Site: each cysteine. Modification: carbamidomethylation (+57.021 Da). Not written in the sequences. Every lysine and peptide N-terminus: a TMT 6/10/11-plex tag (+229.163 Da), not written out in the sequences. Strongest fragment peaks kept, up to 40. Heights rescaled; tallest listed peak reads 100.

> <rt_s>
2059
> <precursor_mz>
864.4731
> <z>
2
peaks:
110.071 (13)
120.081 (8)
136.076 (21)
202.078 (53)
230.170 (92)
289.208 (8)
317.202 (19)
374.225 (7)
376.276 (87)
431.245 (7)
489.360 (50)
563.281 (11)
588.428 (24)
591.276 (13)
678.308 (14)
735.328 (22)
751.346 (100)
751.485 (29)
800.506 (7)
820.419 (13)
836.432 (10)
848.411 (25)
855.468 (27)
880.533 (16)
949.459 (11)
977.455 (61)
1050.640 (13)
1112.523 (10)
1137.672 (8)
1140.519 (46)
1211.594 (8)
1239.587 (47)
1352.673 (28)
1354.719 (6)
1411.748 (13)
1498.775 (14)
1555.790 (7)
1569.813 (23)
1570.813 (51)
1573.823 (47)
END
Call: SGGCSGLEYVLK (firm)
Formula: C70[13C]8H128N16[15N]2O23S | Precursor mass error: -0.8 ppm | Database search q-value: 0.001 | Measured neutral mass: 1726.932 Da | Residues whose order the peaks leave open: none
Ions assigned: 376.276: y1; 489.360: y2; 588.428: y3; 751.485: y4; 880.533: y5; 1050.640: y7; 1137.672: y8; 1354.719: y10; 1411.748: y11; 317.202: b1; 374.225: b2; 431.245: b3; 591.276: b4; 678.308: b5; 735.328: b6; 848.411: b7; 977.455: b8; 1140.519: b9; 1239.587: b10; 1352.673: b11; 289.208: a1; 563.281: a4; 820.419: a7; 949.459: a8; 1112.523: a9; 1211.594: a10; 855.468: precursor-H2O^2; 136.076: Imm-Y; 230.170: intact tag

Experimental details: Material from Chryseobacterium sp. P567 was analysed. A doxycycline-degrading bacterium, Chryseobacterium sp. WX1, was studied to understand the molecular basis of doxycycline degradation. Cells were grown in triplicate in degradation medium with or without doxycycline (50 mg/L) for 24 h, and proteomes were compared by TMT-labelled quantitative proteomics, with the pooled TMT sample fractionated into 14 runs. Sample conditions: strain: WX1; material: cells; time: 24 h; medium: doxycycline degradation medium. Enzyme used for proteolysis: trypsin. Instrument: Orbitrap Exploris 480; fragmentation: HCD.